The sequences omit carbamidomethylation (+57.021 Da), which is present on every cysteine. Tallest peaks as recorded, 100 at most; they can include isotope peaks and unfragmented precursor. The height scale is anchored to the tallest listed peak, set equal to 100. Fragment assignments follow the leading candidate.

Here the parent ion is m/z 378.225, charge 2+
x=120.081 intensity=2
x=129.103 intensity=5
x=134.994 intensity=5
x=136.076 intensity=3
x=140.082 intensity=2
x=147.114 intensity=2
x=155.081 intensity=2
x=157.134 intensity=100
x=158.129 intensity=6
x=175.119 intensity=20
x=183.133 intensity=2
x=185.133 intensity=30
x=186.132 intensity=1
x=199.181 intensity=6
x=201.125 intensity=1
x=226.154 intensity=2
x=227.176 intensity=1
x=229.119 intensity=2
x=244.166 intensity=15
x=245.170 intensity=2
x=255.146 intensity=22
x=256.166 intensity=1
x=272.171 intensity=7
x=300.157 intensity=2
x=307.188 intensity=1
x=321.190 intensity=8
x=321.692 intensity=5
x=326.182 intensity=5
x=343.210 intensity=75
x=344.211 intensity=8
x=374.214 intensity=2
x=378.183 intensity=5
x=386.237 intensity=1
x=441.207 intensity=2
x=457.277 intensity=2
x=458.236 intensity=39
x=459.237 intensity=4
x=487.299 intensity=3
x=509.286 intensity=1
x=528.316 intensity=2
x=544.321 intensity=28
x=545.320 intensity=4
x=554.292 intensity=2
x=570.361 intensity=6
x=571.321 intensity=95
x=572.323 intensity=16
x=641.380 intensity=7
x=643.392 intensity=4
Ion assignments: 157.134 (a2), 175.119 (y1), 199.181 (IL-CO internal), 201.125 (LD-CO internal), 227.176 (IL internal), 229.119 (LD internal), 255.146 (y2-NH3), 272.171 (y2), 300.157 (LDA internal), 326.182 (y3-NH3), 343.210 (y3), 344.211 (y3 iso1), 441.207 (y4-NH3), 458.236 (y4), 459.237 (y4 iso1), 554.292 (y5-NH3), 571.321 (y5), 572.323 (y5 iso1)
Assignment: AILDAPR
Reliability: 99%
PTMs: none | Elemental formula: C33H58N10O10 | Share of listed intensity explained: 72% | Bond coverage: 5 of 6 | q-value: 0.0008 | Precursor neutral mass: 754.435 Da

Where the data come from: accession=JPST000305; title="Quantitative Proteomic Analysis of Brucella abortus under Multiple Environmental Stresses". The sample was prepared from Brucella abortus. Protein cleavage by trypsin. Note that the instrument was Q Exactive.